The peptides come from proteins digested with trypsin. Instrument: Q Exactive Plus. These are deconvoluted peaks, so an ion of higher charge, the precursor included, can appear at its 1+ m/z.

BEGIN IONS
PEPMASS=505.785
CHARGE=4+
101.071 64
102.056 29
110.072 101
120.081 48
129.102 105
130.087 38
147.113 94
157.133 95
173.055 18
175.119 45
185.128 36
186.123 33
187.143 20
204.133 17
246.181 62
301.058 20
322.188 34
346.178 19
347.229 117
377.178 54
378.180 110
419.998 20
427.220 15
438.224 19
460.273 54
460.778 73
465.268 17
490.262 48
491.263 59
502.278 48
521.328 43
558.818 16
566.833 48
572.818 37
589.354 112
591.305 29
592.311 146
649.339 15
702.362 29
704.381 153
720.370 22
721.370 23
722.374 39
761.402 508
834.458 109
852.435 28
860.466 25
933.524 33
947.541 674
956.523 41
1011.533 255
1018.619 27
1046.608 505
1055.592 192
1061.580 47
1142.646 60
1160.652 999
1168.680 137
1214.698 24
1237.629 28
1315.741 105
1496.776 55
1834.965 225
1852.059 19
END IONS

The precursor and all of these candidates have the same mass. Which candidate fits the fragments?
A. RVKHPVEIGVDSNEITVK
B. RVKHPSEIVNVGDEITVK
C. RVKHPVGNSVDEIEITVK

Best fit: B
The b and y ion matches total 6 for A, 12 for B and 6 for C.

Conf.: 0.99
What each peak is: y1 (147.113), y2 (246.181), y3 (347.229), y5 (589.354), y6 (704.381), y7 (761.402), y8 (860.466), b4 (521.328), b7 (834.458), b8 (947.541), b9 (1046.608), b10 (1160.652), y1-H2O (129.102), y1-NH3 (130.087), b8-H2O++ (465.268), b10-H2O (1142.646), a9 (1018.619), internal-GD (173.055), internal-PSEI (427.220), imm E (102.056), imm H (110.072)